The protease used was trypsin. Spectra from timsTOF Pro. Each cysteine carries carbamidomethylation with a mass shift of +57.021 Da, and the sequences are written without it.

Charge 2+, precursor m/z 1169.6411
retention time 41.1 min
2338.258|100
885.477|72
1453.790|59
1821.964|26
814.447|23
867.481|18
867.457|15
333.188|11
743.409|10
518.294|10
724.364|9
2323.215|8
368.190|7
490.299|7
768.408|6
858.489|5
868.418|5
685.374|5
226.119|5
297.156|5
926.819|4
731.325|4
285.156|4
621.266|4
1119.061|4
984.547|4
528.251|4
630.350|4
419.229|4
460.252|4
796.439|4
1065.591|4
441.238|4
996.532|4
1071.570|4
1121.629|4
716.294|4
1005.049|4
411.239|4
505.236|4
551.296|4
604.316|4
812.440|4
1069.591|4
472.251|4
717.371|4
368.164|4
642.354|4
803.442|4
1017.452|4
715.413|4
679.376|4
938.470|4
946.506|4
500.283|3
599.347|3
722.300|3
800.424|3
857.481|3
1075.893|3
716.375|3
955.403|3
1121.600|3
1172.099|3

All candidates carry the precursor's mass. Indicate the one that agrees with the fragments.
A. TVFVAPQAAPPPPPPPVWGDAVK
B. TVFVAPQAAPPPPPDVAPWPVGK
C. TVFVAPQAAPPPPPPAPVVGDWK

The answer is TVFVAPQAAPPPPPPAPVVGDWK, option C.

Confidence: very strong, 99%
What each peak is:
  226.119 internal-PQ
  297.156 internal-APQ
  333.188 y2
  368.190 internal-APQA
  460.252 internal-PPPPA
  490.299 a5
  500.283 b5-H2O
  505.236 y4
  518.294 b5
  604.316 y5
  630.350 y12++
  685.374 y6-H2O
  715.413 a7
  743.409 b7
  796.439 b8-H2O
  800.424 y7
  814.447 b8
  867.481 b9-H2O
  885.477 b9
  946.506 y19++
  1065.591 y10
  1069.591 y21++
  1453.790 y14
  2338.258 prec